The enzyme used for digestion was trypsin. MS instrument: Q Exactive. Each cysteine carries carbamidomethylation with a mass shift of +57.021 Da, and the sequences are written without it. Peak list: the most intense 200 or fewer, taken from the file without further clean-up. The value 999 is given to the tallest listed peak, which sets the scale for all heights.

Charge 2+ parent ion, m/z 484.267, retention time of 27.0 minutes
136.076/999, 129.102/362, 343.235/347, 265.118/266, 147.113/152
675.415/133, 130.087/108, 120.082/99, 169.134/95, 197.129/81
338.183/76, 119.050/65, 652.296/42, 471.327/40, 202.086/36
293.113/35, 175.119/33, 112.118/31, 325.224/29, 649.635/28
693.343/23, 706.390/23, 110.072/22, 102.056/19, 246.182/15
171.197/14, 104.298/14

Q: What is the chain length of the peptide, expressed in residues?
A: Number of residues: 8.

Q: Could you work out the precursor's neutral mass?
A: 966.519 Da [(m/z − 1.00728) × 2].

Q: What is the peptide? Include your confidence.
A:
1) YEGFKPVK	99%

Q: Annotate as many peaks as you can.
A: 136.076 (imm. Y) | 129.102 (y1-H2O) | 343.235 (y3) | 265.118 (a2) | 147.113 (y1) | 675.415 (y6) | 130.087 (y1-NH3) | 120.082 (imm. F) | 169.134 (internal PV-CO) | 197.129 (internal PV) | 471.327 (y4) | 293.113 (b2) | 325.224 (y3-H2O) | 102.056 (imm. E) | 246.182 (y2)

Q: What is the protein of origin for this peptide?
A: S-adenosylmethionine synthase (metK, S6A5A6, Treponema pedis), residues 227 to 234.

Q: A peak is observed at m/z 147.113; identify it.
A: m/z 147.113 represents y1, namely the last residue (K), charge 1+.

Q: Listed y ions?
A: y1, y2, y3, y4 and y6.